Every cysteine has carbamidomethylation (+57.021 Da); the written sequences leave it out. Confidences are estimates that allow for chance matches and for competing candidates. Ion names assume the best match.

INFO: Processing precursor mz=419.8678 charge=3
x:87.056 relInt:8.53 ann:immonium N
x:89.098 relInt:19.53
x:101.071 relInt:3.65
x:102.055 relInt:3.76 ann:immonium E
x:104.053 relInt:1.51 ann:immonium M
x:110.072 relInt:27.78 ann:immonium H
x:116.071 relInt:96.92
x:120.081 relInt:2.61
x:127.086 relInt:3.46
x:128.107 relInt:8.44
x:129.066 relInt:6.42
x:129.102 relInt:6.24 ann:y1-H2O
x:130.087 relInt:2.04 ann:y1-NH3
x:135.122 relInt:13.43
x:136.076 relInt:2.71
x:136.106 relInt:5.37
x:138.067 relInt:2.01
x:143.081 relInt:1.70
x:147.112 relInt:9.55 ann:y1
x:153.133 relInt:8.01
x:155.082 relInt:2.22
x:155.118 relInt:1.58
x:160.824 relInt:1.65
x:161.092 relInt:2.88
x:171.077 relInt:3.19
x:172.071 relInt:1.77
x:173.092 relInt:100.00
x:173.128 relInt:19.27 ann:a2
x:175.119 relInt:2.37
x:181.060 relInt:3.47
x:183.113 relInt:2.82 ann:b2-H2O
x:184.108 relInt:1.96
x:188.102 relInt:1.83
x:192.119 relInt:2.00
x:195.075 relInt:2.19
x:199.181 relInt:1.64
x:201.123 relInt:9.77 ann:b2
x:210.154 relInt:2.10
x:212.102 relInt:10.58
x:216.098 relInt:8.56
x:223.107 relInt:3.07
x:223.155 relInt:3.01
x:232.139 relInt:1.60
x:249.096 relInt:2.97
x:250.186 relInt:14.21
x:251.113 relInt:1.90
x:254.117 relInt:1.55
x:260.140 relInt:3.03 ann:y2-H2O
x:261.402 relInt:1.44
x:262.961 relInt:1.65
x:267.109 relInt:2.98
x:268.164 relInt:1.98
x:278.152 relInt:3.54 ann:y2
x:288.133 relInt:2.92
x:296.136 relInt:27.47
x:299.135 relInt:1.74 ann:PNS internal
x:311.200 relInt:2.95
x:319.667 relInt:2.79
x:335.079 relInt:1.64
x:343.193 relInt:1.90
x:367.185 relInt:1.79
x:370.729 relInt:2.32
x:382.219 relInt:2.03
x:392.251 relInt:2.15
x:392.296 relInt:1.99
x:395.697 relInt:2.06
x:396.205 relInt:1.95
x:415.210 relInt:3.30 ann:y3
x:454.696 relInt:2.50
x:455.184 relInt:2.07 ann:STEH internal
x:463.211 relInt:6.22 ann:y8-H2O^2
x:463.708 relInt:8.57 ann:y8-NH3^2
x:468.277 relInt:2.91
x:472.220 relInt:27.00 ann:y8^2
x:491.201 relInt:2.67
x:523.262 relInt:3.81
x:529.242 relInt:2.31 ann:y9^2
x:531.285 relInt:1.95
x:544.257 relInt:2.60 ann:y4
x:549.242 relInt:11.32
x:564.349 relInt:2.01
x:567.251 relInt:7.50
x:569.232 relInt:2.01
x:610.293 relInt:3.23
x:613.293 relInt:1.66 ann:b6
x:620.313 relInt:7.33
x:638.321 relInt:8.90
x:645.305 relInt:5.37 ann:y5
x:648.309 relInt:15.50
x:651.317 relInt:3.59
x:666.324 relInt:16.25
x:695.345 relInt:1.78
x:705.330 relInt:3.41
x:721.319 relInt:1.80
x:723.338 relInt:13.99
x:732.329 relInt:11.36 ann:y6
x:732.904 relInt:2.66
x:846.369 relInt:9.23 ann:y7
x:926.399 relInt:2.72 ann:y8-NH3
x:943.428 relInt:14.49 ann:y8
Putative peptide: VTNPNSTEHMK (confident)
Chemical formula: C51H84N16O19S
Error: -0.3 ppm
Share of listed intensity explained: 27%
Taxon: Homo sapiens
Order taken from the database: V1-T2

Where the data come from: Sample: Homo sapiens. Sample details: strain: HCA2-hTert; material: primary fibroblasts; genotype: ATG7 knockout; treatment: heavy SILAC labeling (13C6 Arg, 13C6 Lys); time: 2 days of labeling; medium: SILAC MEM with 15% dialyzed FBS; setting: confluent quiescent culture. Frag. method: HCD.